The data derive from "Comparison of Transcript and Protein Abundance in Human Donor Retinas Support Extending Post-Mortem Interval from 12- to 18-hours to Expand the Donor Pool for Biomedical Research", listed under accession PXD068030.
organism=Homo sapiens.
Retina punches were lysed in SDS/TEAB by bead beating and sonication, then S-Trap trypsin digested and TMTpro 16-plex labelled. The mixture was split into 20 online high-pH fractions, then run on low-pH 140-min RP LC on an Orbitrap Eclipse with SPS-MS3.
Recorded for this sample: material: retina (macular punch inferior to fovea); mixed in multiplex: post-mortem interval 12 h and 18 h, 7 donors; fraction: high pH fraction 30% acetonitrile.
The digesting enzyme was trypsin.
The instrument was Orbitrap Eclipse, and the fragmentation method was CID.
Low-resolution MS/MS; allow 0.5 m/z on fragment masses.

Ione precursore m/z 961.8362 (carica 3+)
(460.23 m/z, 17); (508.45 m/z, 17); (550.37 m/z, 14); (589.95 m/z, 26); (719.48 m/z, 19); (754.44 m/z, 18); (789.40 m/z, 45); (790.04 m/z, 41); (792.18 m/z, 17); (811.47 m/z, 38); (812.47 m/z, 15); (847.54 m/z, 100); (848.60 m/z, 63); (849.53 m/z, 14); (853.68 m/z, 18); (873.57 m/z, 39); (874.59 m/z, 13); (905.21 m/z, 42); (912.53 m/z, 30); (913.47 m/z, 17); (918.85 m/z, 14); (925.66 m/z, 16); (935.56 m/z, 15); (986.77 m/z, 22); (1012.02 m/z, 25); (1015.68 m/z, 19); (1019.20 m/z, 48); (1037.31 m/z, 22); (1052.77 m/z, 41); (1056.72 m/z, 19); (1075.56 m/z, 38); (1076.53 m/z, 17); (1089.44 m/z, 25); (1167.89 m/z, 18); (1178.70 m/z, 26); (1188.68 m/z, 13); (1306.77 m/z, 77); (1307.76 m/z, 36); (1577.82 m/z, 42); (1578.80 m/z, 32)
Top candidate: [TMTpro]-TLTVQPAYQPEYLYTGGFDFLR
Confidence: near certain, 99%
Modifications: a TMTpro tag on the N-terminus
Formula: C130[13C]7H200N28[15N]2O38
Calculated monoisotopic mass: 2882.4815 Da
Mass error: +1.8 ppm
Explained intensity: 71%
Bond coverage: 11 of 21
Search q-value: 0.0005
Residues whose order the peaks leave open: T1-V4, P6-A7, P10-Y12, G17-F18, D19-R22
Assigned peaks: {"508.45": "b7++", "550.37": "y4", "589.95": "b8++", "719.48": "b4", "754.44": "y6", "789.40": "y13++", "811.47": "y7", "812.47": "y7 M+1", "847.54": "b5", "853.68": "y14++", "905.21": "b13++", "912.53": "y8", "913.47": "y8 M+1", "986.77": "b14++", "1015.68": "b7", "1019.20": "y17++", "1037.31": "b15++", "1056.72": "b16-H2O++", "1075.56": "y9", "1076.53": "y9 M+1", "1167.89": "b18++", "1178.70": "b8", "1188.68": "y10", "1306.77": "b9", "1307.76": "b9 M+1", "1577.82": "y13", "1578.80": "y13 M+1"}